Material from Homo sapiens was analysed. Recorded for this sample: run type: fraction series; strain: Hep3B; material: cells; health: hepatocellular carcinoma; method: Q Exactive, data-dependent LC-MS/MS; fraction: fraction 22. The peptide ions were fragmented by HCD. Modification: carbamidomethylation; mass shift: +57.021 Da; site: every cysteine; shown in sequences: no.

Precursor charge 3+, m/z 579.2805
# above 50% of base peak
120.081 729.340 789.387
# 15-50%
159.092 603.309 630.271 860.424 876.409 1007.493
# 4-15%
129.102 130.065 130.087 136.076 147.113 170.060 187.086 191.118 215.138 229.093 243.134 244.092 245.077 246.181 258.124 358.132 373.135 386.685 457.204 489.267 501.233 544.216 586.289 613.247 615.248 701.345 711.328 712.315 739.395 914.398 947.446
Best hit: KNEEEVFAWNNEVK
Certainty: very high
Runners-up: nothing close
PTMs: none
Molecular formula: C77H114N20O26
Calculated monoisotopic mass: 1734.8213 Da
Precursor mass error: -0.9 ppm
Source protein: Alpha-aminoadipic semialdehyde dehydrogenase (ALDH7A1, P49419)
Protein positions: 439-452
Order taken from the database: K1-E4, N11-E12
Ions assigned:
120.081 imm(F)
129.102 y1-H2O
130.087 y1-NH3
147.113 y1
159.092 imm(W)
229.093 int. NN
244.092 int. NE
246.181 y2
258.124 int. AW
358.132 int. NNE
373.135 int. NEE
386.685 y6-NH3++
457.204 int. NNEV
489.267 y4
501.233 b4
544.216 int. WNNE
603.309 y5
613.247 b5-NH3
630.271 b5
701.345 a6
711.328 b6-H2O
712.315 b6-NH3
729.340 b6
789.387 y6
860.424 y7
876.409 b7
947.446 b8
1007.493 y8